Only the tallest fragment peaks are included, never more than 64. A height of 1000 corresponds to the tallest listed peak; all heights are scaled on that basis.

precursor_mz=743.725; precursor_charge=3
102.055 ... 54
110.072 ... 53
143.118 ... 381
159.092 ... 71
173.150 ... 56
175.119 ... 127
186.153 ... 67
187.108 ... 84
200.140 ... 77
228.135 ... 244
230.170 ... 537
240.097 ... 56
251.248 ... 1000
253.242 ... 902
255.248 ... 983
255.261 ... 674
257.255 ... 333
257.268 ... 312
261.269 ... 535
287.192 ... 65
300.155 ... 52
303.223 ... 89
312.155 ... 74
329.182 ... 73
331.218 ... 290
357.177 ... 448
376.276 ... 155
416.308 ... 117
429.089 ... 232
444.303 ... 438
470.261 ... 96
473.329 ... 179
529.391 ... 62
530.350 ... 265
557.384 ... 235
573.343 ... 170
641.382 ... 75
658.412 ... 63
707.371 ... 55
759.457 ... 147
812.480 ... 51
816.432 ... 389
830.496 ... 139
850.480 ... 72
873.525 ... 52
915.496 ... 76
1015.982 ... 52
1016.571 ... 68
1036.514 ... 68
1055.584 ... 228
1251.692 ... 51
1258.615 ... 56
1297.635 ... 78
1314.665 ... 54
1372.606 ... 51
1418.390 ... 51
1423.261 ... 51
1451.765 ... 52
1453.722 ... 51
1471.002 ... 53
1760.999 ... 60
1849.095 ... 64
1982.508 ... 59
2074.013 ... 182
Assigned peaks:
102.055,E immonium
175.119,y1
230.170,tag ion
303.223,a1
331.218,b1
416.308,a2
444.303,b2
573.343,b3
707.371,y11(2+)
816.432,b5
850.480,y5-NH3
915.496,b6
1055.584,y7
1297.635,y10-NH3
1314.665,y10
ID: (+229.16)-TLEQDVSGDTSGMFK(+229.16)R [probable]
Modified residues: a TMT 6/10/11-plex tag on the N-terminus and a TMT 6/10/11-plex tag on K15; Chemical formula: C89[13C]8H159N23[15N]2O32S; Calculated mass: 2228.1513 Da; Intensity explained: 23%; Backbone bonds with an ion: 7 of 15; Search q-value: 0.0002; Order not fixed by the main ion series: Q4-D5, S7-D9, T10-K15

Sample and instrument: This sample is of Cyprinodon variegatus origin. Sample conditions: run type: fraction series; material: liver; sex: male; TMT mix: 5 ethinyl estradiol 100 ng/L pools and 5 solvent control (DMSO) pools; time: 7 days exposure. The protein sample was treated with trypsin for digestion. Acquired on LTQ Orbitrap Elite.